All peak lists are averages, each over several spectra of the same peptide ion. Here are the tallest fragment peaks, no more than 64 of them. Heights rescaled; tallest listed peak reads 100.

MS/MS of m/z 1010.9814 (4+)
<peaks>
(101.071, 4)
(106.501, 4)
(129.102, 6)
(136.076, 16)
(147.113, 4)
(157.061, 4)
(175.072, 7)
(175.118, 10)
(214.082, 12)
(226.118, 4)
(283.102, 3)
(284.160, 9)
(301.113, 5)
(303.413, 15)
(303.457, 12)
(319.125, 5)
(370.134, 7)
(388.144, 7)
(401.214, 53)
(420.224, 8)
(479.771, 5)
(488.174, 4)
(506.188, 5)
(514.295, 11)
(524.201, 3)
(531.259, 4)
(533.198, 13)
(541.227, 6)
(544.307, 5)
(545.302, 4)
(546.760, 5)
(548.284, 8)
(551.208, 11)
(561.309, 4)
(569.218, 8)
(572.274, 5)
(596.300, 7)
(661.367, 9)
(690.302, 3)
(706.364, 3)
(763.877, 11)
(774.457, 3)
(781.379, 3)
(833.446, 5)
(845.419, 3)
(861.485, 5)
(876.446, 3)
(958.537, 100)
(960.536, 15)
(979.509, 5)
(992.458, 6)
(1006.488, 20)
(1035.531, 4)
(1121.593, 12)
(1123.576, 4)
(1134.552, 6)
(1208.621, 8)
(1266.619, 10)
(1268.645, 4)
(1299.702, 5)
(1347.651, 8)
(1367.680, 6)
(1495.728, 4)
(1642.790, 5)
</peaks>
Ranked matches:
* NKDYSDVSLYSAGKSTLYAGDYFQTGSSTTGYVIPER | 0.90
Molecular formula: C179H266N44O63; Backbone bonds with an ion: 9 of 36; Stretches of unproven order: N1-Y22, G26-S28, G31-V33, P35-E36
Peak identities:
175.12 y1
401.21 y3
514.30 y4
833.45 y7
1035.53 y9
1266.62 y12
1367.68 y13
1495.73 y14
1642.79 y15
596.30 y11-H2O^2+
226.12 b2-NH3
1006.49 precursor-H2O^4+
101.07 Imm-Q
136.08 Imm-Y

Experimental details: Source organism: Escherichia coli. Fragmented by HCD.